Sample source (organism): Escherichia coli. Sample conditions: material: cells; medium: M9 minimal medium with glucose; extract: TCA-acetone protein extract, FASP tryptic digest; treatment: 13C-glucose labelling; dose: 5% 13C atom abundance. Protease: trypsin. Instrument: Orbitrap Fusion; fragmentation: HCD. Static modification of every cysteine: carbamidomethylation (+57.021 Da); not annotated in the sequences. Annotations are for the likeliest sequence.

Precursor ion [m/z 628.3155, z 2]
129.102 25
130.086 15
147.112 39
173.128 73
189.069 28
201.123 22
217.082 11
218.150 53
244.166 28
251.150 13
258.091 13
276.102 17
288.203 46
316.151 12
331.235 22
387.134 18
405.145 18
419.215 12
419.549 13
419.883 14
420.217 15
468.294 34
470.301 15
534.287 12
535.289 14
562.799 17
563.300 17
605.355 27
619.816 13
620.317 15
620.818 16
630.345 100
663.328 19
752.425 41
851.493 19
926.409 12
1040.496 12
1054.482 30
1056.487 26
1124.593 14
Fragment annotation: y1 (147.112); y2 (218.150); y3 (331.235); y4 (468.294); y5 (605.355); y6 (752.425); y7 (851.493); y9^2 (534.287); y10 (1124.593); y10^2 (562.799); b2 (189.069); b3 (276.102); b4 (405.145); y1-H2O (129.102); y1-NH3 (130.086); y2-NH3 (201.123); b3-H2O (258.091); b4-H2O (387.134); int. SE (217.082); int. HL (251.150); int. SEV (316.151); y10^2+i (563.300)
Hits:
* MGSEVFHHLAK (99%)
PTMs: none
Chemical formula: C56H86N16O15S
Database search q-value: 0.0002
Organism: Escherichia coli
Precursor neutral mass: 1254.616 Da
Order not fixed by the main ion series: none